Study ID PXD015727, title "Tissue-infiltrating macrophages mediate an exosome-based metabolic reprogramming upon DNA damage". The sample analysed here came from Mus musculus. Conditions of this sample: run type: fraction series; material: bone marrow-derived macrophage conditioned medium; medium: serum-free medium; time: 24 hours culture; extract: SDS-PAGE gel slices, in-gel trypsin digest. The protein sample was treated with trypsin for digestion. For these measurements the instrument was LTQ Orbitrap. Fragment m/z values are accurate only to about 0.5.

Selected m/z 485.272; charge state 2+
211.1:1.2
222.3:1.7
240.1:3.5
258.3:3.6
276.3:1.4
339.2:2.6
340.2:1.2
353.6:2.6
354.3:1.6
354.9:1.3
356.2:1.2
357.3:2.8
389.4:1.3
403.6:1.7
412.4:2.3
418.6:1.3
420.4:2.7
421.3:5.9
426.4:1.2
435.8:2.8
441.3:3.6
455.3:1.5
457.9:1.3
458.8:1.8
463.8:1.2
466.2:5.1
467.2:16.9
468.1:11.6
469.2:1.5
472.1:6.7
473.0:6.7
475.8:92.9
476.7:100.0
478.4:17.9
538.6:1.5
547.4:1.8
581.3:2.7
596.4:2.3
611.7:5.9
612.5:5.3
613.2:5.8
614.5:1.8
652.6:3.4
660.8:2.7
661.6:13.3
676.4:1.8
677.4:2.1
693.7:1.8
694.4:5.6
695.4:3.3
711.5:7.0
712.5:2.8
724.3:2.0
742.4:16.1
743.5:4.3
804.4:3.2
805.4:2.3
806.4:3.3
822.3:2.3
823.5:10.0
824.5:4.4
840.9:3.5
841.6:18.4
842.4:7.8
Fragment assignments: 613.2 y5 | 742.4 y6 +E | 841.6 y7 +V | 357.3 b3 +KVE | 581.3 b5 +SH | 694.4 b6 +I | 823.5 b7 +E | 596.4 y5-NH3 | 339.2 b3-H2O | 677.4 b6-NH3 | 806.4 b7-NH3 | 476.7 prec-H2O(2+) | 695.4 b6+i | 743.5 y6+i
Likeliest peptide: KVESHIEK (confidence 0.99)
Modifications: none | Calculated monoisotopic mass: 968.5291 Da | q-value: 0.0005 | Protein's organism: Mus musculus | Measured neutral mass: 968.529 Da